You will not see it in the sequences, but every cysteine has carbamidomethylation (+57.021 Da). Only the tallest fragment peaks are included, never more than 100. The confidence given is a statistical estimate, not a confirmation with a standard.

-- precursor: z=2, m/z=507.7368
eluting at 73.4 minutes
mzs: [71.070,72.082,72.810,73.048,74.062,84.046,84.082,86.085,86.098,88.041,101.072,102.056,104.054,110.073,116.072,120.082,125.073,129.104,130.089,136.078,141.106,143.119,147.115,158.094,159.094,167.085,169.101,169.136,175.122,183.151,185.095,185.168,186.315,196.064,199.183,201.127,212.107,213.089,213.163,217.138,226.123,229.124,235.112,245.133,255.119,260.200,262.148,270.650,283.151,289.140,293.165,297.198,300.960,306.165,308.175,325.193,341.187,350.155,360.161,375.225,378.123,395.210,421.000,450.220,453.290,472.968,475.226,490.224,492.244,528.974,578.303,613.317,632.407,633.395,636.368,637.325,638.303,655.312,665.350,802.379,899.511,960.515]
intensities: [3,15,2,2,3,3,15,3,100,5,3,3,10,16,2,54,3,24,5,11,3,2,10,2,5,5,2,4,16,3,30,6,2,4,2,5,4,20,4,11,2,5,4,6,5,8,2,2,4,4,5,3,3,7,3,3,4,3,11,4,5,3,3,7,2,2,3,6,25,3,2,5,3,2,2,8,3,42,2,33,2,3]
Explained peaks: 88.04 a1; 104.05 imm M; 120.08 imm F; 136.08 imm Y; 158.09 y1-NH3; 159.09 imm W; 175.12 y1; 185.10 a2; 213.09 b2; 217.14 internal PF-CO; 245.13 internal PF; 289.14 y2-NH3; 306.17 y2; 350.16 internal YW; 360.16 b3; 450.22 y6++; 492.24 y3; 655.31 y4; 802.38 y5
Possible peptides:
1. DPFYWMR (confidence 99%)
PTMs: none | Elemental formula: C49H63N11O11S | Calculated monoisotopic mass: 1013.4429 Da | Bonds covered: 6 of 6 | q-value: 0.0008 | Observed mass: 1013.459 Da

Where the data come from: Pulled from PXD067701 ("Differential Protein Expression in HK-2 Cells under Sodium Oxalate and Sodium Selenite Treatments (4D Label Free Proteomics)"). This sample is of Homo sapiens origin. Experimental condition: strain: HK-2; material: cells; treatment: sodium oxalate. The peptides result from digestion with trypsin. Spectra were recorded on Q Exactive using HCD fragmentation.